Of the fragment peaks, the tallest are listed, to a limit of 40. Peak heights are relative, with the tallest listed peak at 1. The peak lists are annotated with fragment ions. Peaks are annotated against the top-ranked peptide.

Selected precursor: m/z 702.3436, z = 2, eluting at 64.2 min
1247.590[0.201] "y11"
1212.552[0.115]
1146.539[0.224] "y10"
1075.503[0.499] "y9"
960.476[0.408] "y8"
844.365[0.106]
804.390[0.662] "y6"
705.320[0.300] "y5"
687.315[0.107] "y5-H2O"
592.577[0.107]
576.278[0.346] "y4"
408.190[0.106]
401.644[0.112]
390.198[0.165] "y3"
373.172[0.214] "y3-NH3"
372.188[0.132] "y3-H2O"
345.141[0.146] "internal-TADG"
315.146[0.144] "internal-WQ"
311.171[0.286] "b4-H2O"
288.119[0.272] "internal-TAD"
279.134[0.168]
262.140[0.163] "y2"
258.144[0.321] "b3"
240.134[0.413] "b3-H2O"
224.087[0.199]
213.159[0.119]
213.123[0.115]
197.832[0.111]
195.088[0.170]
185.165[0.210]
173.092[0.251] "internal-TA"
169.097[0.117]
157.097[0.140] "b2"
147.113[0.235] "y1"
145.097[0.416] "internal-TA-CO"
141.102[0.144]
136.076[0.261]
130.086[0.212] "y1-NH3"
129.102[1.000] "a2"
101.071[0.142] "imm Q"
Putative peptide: GVTADGVVEWQDK, 0.99
Chemical formula: C61H94N16O22
Precursor error: -0.2 ppm
Order taken from the database: G1-V2, G6-V7

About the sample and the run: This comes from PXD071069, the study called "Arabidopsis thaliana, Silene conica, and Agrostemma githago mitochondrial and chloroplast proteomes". Sample conditions: organism: Arabidopsis thaliana; strain: Col-0; material: purified chloroplasts from rosette leaves; time: about 9 weeks after sowing; medium: potting mix, short day (10 h light); extract: PreOmics iST lysis, S-trap tryptic digest. enzyme=trypsin. Mass spectrometer: Q Exactive HF. Fragmentation method: HCD.